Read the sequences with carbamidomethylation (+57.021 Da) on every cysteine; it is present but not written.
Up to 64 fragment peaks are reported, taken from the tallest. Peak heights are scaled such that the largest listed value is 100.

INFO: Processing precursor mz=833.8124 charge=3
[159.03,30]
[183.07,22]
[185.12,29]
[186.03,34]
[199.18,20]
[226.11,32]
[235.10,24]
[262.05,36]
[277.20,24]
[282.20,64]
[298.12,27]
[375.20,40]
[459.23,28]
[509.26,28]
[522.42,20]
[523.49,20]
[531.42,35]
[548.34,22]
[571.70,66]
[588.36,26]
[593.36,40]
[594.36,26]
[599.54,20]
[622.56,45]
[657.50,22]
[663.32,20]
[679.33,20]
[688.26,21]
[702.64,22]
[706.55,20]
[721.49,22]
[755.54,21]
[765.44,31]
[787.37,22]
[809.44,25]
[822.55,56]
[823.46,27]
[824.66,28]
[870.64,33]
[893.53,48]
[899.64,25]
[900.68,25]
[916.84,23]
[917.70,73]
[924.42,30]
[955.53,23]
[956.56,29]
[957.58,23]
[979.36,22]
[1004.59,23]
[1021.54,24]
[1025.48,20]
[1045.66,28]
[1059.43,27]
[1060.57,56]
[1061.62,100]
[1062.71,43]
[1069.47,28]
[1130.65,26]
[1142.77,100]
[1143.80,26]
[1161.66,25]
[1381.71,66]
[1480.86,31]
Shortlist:
1) TCLITFK[Label:13C(6)15N(2)]PGAFIPGAPVQPVVLR[Label:13C(6)15N(4)] (99%)
Modified residues: a heavy SILAC label on K7 and a heavy SILAC label on R23
Molecular formula: C105[13C]12H189N23[15N]6O28S
Calculated mass: 2498.4202 Da
Mass error: -1.9 ppm
Share of listed intensity explained: 32%
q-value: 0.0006
From protein: Lysophosphatidylcholine acyltransferase 1 (LPCAT1, Q8NF37)
Location: 215-237
Species: Homo sapiens
Stretches of unproven order: T1-C2, I4-T5, F6-F11, G14-A15, P16-V17, P19-V20
Peaks accounted for:
m/z 185.12: y1+
m/z 199.18: y3++
m/z 262.05: b2+
m/z 298.12: y2+
m/z 375.20: b3+
m/z 459.23: y8++
m/z 523.49: y10++
m/z 571.70: y11++
m/z 593.36: y5+
m/z 622.56: b11++
m/z 679.33: b12++
m/z 721.49: y6+
m/z 899.64: y8-H2O+
m/z 917.70: y8+
m/z 956.56: y18++
m/z 1045.66: y10+
m/z 1142.77: y11+
m/z 1143.80: y11+ iso1

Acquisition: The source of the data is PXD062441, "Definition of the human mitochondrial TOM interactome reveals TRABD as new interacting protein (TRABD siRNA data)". Origin (species): Homo sapiens. Sample details: strain: HEK293 Flp-In T-REx; material: whole cell lysate; medium: SILAC DMEM high glucose with 10% dialyzed FBS; time: 72 h after siRNA transfection; silac mix: TRABD siRNA versus non-targeting siRNA. Proteins were proteolysed with trypsin. Note that the data were acquired on Orbitrap Ascend with HCD fragmentation. Fragments were measured at unit resolution, so match them within 0.5 m/z.